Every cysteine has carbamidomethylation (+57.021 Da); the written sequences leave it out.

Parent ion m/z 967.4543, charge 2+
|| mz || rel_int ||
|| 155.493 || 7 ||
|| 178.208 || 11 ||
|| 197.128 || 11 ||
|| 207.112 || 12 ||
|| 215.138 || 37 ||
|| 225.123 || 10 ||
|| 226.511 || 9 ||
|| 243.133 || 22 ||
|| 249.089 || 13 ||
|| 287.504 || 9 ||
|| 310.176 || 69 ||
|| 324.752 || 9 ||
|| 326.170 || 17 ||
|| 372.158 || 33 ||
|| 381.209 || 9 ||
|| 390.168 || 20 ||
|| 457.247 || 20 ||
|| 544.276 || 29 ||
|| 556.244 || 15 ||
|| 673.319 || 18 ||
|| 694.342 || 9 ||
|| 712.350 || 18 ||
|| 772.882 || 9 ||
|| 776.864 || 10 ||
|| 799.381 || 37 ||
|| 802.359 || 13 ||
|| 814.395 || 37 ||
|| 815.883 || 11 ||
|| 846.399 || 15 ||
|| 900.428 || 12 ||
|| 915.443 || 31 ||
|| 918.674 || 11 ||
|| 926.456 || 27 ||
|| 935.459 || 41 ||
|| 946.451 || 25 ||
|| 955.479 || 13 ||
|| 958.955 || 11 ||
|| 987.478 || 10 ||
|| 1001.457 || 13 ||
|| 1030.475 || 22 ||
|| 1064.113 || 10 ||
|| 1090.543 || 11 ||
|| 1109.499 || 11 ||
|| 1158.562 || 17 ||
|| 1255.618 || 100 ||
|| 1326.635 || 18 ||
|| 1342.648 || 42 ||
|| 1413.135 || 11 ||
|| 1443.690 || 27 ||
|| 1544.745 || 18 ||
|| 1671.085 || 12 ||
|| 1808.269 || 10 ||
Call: ELM[Oxidation]TTSPKDLEESFYK - 0.99
Modified residues: oxidation on M3; Elemental formula: C85H132N18O31S; Calculated monoisotopic mass: 1932.9027 Da; Precursor mass error: -4.5 ppm; Backbone bonds with an ion: 13 of 15; Protein's organism: Flavobacterium johnsoniae
Peak identities: 1255.62 [y10], 310.18 [y2], 1342.65 [y11], 935.46 [prec-CH4SO++], 814.40 [y14-CH4SO++], 215.14 [a2], 372.16 [b3-H2O], 915.44 [y7], 544.28 [y4], 1443.69 [y12], 243.13 [b2], 1030.48 [y8], 390.17 [b3], 457.25 [y3], 712.35 [b7-CH4SO], 1544.75 [y13], 673.32 [y5], 1326.64 [b12-CH4SO], 1158.56 [y9], 326.17 [b3-CH4SO], 846.40 [y14++], 802.36 [y6], 249.09 [internal M[Oxidation]T], 1001.46 [b9-H2O], 958.96 [prec-NH3++], 225.12 [b2-H2O], 772.88 [y13++]

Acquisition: The sample comes from Flavobacterium johnsoniae UW101. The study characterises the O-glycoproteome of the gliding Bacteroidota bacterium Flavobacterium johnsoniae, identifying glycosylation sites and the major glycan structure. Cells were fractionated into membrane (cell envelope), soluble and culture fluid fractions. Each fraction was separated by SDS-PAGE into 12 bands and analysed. Experimental condition: strain: UW101; extract: SDS-PAGE gel bands, trypsin digest. Protease for the digest: trypsin. The mass spectrometer used for acquisition was Orbitrap Fusion Lumos.